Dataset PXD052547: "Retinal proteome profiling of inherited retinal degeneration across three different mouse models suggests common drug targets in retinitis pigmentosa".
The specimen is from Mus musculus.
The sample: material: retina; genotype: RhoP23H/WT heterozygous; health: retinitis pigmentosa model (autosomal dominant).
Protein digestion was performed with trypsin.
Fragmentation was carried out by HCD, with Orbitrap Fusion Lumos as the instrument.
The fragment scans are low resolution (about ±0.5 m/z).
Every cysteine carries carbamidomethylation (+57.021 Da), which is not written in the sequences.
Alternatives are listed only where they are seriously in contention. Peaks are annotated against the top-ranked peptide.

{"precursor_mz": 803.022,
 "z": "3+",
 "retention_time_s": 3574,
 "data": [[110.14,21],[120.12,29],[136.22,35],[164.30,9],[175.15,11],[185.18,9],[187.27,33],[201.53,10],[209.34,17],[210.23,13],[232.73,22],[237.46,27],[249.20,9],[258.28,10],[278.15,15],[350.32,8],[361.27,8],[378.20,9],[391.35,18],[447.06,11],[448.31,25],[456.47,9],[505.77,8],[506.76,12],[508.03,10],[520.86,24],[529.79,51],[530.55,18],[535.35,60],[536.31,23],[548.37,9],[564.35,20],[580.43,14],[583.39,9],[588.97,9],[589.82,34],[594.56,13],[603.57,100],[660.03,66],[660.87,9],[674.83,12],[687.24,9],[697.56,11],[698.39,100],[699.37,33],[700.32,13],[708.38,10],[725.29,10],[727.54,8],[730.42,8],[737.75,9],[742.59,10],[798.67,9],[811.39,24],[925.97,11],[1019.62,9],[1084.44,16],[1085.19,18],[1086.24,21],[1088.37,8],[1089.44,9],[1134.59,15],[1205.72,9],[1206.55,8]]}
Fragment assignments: 110.14 [immonium H], 120.12 [immonium F], 136.22 [immonium Y], 175.15 [y(1)+], 361.27 [y(3)+], 448.31 [y(4)+], 529.79 [b(8)++], 535.35 [y(5)+], 536.31 [y(5)+ iso1], 564.35 [b(4)+], 594.56 [b(9)-H2O++], 603.57 [b(9)++], 660.03 [b(10)++], 674.83 [y(11)++], 698.39 [y(6)+], 699.37 [y(6)+ iso1], 798.67 [b(12)++], 811.39 [y(7)+], 1088.37 [b(17)++]
Sequence: CHEHYTTEFLYNLYSSEGR as its M+1 isotope
Chance of being right: 0.80
Lower-ranked matches: CHEHYTTEFLYN[Deamidated]LYSSEGR, probability 0.10
The 1 Da shift has two readings: isotope or deamidation.
Protein match: ATP-dependent 6-phosphofructokinase, liver type (Pfkl, P12382) | Position in protein: 630-648 | Measured neutral mass: 2406.044 Da (M+1 peak)